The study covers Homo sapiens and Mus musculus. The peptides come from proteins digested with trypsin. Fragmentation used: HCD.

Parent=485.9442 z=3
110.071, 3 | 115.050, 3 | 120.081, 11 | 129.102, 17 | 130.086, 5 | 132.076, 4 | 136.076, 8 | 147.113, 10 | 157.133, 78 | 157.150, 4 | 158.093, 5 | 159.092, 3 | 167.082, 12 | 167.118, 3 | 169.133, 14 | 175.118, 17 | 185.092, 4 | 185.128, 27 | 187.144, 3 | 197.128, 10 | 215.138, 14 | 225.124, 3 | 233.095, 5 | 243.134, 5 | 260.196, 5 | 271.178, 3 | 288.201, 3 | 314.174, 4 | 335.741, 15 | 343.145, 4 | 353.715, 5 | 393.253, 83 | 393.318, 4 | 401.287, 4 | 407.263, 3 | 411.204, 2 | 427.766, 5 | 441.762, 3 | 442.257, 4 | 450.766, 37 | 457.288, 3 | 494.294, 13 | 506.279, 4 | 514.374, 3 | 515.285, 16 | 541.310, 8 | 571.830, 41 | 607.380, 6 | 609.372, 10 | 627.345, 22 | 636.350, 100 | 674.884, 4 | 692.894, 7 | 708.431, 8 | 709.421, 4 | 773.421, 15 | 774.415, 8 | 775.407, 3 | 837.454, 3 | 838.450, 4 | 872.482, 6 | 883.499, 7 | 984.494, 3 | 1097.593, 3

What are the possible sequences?
* ALELEN(deam)DRLLLR (99%)

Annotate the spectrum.
175.118	y1
288.201	y2
401.287	y3
514.374	y4
335.741	y5^2
393.253	y6^2
450.766	y7^2
515.285	y8^2
571.830	y9^2
636.350	y10^2
692.894	y11^2
185.128	b2
314.174	b3
158.093	y1-NH3
271.178	y2-NH3
883.499	y7-NH3
441.762	y7-H2O^2
442.257	y7-NH3^2
506.279	y8-H2O^2
627.345	y10-H2O^2
167.118	b2-H2O
157.133	a2
215.138	int. LE-CO
225.124	int. LE-H2O
243.134	int. LE

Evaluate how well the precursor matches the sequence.
+1.0 ppm, based on a calculated m/z of 485.9437.

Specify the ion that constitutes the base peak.
m/z 636.350 represents y10^2, namely the last 10 residues (ELENDRLLLR), charge 2+.

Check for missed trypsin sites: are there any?
1 missed: after R8.